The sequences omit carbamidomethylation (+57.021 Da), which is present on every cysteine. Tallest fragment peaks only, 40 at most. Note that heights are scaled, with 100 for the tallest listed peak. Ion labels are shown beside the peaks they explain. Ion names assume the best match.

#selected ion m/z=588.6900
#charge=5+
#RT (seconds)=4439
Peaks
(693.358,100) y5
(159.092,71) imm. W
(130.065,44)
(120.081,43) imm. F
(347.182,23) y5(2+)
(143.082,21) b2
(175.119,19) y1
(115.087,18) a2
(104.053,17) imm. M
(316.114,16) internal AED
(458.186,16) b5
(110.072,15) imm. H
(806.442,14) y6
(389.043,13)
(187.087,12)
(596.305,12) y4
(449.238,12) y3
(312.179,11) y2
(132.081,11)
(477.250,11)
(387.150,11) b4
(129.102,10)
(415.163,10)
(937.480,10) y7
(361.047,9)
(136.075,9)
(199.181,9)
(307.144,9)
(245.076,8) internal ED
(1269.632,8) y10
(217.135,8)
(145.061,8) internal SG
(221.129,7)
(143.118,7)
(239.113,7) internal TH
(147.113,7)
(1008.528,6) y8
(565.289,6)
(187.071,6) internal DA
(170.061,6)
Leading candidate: AAEDAVWSGATFITHLFNAMLPFHHR
Confidence: 90%
Molecular formula: C136H195N37O35S; Precursor error: -6.8 ppm; Share of listed intensity explained: 71%

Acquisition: The biological material was derived from Homo sapiens. Recorded for this sample: material: ejaculated spermatozoa. Protease: trypsin. Fragmentation mode: HCD.